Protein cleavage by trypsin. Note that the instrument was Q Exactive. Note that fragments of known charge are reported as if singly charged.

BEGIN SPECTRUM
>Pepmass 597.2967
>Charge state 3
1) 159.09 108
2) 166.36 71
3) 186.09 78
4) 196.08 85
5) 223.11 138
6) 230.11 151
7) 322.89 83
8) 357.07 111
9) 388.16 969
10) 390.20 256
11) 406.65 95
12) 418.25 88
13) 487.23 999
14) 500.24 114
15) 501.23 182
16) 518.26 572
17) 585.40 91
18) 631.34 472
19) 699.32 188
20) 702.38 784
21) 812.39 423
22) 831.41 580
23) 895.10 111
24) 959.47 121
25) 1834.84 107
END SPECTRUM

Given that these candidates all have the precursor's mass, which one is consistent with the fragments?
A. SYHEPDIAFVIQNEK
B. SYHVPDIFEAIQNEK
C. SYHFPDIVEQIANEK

B - SYHVPDIFEAIQNEK.

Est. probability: 99%
Fragment annotation: 223.11 a2 | 388.16 b3 | 390.20 y3 | 487.23 b4 | 500.24 y4-H2O | 501.23 y4-NH3 | 518.26 y4 | 631.34 y5 | 699.32 b6 | 702.38 y6 | 812.39 b7 | 831.41 y7 | 959.47 b8